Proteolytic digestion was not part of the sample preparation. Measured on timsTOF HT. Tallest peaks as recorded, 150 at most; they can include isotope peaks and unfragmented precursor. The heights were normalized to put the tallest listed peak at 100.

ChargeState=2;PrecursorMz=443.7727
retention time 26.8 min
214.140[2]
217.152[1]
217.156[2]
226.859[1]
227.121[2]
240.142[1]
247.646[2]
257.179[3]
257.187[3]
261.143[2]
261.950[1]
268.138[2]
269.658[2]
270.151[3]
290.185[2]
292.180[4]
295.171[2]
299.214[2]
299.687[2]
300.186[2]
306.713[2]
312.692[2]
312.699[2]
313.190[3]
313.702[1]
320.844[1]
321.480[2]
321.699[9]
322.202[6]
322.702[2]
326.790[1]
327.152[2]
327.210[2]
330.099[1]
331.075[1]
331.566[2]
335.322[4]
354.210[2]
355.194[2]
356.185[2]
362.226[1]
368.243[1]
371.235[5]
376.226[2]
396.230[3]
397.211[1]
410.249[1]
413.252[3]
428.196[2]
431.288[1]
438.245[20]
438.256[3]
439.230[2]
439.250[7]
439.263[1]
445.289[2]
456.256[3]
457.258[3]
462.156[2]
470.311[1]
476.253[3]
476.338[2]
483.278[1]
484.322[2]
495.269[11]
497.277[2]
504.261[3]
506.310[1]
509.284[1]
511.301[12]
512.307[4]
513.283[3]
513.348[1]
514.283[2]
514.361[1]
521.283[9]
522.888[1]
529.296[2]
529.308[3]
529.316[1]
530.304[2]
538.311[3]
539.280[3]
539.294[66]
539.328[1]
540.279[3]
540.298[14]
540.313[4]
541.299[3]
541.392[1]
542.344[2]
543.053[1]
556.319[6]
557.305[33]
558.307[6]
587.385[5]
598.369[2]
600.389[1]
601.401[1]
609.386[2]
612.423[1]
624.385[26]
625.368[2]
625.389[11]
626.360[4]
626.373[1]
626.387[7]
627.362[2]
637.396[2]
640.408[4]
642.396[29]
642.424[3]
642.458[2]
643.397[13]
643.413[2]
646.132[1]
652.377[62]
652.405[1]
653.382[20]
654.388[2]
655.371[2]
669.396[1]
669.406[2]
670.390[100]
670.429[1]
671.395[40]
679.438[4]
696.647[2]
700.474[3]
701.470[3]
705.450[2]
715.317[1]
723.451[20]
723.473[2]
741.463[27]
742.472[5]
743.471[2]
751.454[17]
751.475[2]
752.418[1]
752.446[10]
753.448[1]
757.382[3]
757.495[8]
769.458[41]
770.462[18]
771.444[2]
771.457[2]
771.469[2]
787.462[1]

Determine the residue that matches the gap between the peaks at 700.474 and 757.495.
The gap equals 57.021 and corresponds to glycine (G), which has a residue mass of 57.021.

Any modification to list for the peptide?
None.

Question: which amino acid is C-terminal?
It is valine (V).

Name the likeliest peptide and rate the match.
1. EGLRTLVV (firm, 99%)

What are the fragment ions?
670.39 -> b_6; 539.29 -> b_5-H2O; 652.38 -> b_6-H2O; 769.46 -> b_7; 671.40 -> b_6 iso1; 557.31 -> b_5; 642.40 -> a_6; 741.46 -> a_7; 653.38 -> b_6-H2O iso1; 438.25 -> b_4-H2O; 770.46 -> b_7 iso1; 751.45 -> b_7-H2O; 540.30 -> b_5-H2O iso1; 643.40 -> a_6 iso1; 757.50 -> y_7; 439.25 -> b_4-H2O iso1; 558.31 -> b_5 iso1; 742.47 -> a_7 iso1; 587.39 -> y_5; 456.26 -> b_4; 700.47 -> y_6; 540.28 -> b_5-NH3; 541.30 -> b_5-H2O iso2; 270.15 -> b_5-H2O(2+); 529.31 -> a_5; 654.39 -> b_6-H2O iso2; 484.32 -> int LRTL; 743.47 -> a_7 iso2; 771.47 -> b_7 iso2; 439.23 -> b_4-NH3; 217.16 -> y_2; 376.23 -> b_7-H2O(2+); 470.31 -> int RTLV; 431.29 -> y_4

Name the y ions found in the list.
y2, y4, y5, y6 and y7.

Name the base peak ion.
m/z 670.390 is labelled b_6, which refers to the first 6 residues (EGLRTL), charge 1+.

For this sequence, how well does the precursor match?
Using the theoretical m/z of 443.7715, one obtains an error of +2.8 ppm.

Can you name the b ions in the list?
b4, b5, b6 and b7.